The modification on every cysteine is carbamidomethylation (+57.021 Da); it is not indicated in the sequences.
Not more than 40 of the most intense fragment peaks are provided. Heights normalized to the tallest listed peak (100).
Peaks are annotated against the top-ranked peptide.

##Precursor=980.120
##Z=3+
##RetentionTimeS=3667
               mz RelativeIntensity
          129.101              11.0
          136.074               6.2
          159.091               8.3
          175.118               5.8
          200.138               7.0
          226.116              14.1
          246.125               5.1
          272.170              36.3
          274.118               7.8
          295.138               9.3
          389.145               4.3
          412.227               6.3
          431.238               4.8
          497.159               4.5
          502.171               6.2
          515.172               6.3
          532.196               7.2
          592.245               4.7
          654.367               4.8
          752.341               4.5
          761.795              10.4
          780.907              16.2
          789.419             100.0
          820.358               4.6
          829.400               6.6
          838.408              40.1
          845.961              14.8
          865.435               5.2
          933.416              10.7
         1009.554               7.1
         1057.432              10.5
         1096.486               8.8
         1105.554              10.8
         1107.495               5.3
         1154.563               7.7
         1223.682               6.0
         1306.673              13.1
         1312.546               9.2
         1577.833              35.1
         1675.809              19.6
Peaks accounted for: y1 = 175.118, y2 = 272.170, y6 = 752.341, y14 = 1675.809, y14^2 = 838.408, b5 = 532.196, y4-H3PO4 = 412.227, y6-H3PO4 = 654.367, y9-H3PO4 = 1009.554, y11-H3PO4 = 1223.682, y14-H3PO4 = 1577.833, y14-H3PO4^2 = 789.419, y14-H2O^2 = 829.400, y15-H3PO4^2 = 845.961, y19-H3PO4^2 = 1105.554, b5-NH3 = 515.172, int(KA) = 200.138, int(PQ) = 226.116, int(SW) = 274.118, immonium W = 159.091
Call: SSQNDVDMSWIPQETLNQINKAS(+79.97)PR, strong, 90%
Chemical formula: C120H193N36O46PS; Calculated mass: 2937.3328 Da; Explained intensity: 69%; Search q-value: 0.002; Protein: Translocon-associated protein subunit alpha (SSR1, P43307); Location: 246-270; Protein's organism: Homo sapiens; Measured neutral mass: 2937.338 Da; Stretches of unproven order: S1-D5, V6-I11, P12-I19, N20-S23

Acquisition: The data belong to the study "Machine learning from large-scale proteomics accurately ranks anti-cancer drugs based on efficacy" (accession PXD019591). Origin (species): Homo sapiens. Recorded for this sample: material: cancer cell line. Cleaved with trypsin. Spectrometer: Q Exactive Plus.